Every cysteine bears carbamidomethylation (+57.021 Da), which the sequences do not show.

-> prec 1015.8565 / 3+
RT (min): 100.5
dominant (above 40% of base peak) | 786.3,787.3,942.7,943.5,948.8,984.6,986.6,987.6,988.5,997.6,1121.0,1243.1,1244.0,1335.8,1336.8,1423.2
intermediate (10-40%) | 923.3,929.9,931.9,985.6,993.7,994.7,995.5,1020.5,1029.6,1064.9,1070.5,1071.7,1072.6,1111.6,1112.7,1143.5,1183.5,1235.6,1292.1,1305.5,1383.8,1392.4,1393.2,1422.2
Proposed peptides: {"TVPPAVTGVTFLSGGQ[Deamidated]SEEEASIN[Deamidated]LNAINK": 0.30, "TVPPAVTGVTFLSGGQSEEEASIN[Deamidated]LNAINK at M+1": 0.10, "TVPPAVTGVTFLSGGQ[Deamidated]SEEEASINLN[Deamidated]AINK": 0.10, "TVPPAVTGVTFLSGGQ[Deamidated]SEEEASINLNAINK at M+1": 0.05}
Observed mass: 3044.548 Da
Annotation, taking the likeliest candidate: b19^2 (929.9), y18^2 (931.9), b20^2 (994.7), b11 (1070.5), y21^2 (1112.7), b12 (1183.5), b26-18^2 (1292.1), y28^2 (1423.2)

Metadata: Protein digestion was performed with trypsin. Method used for fragmentation: CID. The fragment scans are low resolution (about ±0.5 m/z).